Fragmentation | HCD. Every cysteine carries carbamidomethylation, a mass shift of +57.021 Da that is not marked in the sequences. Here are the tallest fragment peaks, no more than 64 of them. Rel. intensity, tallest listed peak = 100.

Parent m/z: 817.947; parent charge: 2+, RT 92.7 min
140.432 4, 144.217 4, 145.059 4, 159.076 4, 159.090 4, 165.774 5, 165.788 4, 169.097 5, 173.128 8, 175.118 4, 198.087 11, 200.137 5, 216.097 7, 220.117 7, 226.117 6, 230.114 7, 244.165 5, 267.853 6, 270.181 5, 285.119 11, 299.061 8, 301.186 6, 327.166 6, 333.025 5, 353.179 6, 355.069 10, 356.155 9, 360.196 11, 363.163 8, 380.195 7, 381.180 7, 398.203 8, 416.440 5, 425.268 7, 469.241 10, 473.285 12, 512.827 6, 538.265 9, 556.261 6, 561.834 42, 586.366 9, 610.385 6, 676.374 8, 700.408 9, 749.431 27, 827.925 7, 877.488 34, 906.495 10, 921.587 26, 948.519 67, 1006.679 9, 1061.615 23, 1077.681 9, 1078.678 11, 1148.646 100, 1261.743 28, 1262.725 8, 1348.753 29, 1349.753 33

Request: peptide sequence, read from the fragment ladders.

The precursor is at m/z 817.947, its charge is 2+, and its neutral mass is 1633.879 Da.

In the y series, reading runs from the C-terminus and begins at water plus a proton (19.018):
y1 175.118: +156.100 = R
y3 360.196: +185.078 = a mass that would fit A + N, or G + Q
y4 473.285: +113.089 = L/I
y5 586.366: +113.081 = L/I
y6 749.431: +163.065 = Y
y7 877.488: +128.057 = Q
y8 948.519: +71.031 = A
y9 1061.615: +113.096 = L/I
y10 1148.646: +87.031 = S
y11 1261.743: +113.097 = L/I
The gap from the last y ion to the whole peptide (MH+) is 373.14, which corresponds to a gap that this step does not resolve

b series from the N-terminal end, starting value H+ (1.007):
b2 145.059: +144.052 = a mass that would fit G + S
b3 216.097: +71.038 = A

b 216.097 plus y 1261.743 differs from the neutral mass plus two protons by 158.05 = a mass that would fit A + S, or G + T

Putting the steps together: [144.052 Da]A[158.05 Da]LSLAQYLL[185.078 Da]R. This is not a full sequence. Leu and Ile weigh the same, so both are written L.

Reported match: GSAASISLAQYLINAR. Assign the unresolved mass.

GS weighs 144.053, for the gap of 144.052.
AS weighs 158.069, for the gap of 158.05.
NA weighs 185.080, for the gap of 185.078.
Peptide mass: 1633.879 Da (calculated).

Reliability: 99%
Fragment annotation: 145.06 = b_2; 159.08 = internal SA; 175.12 = y_1; 198.09 = b_3-H2O; 216.10 = b_3; 230.11 = internal SAA; 356.16 = b_5-H2O; 360.20 = y_3; 363.16 = internal AQY; 469.24 = b_6-H2O; 473.29 = y_4; 586.37 = y_5; 749.43 = y_6; 877.49 = y_7; 948.52 = y_8; 1061.62 = y_9; 1148.65 = y_10; 1261.74 = y_11; 1348.75 = y_12; 1349.75 = y_12 iso1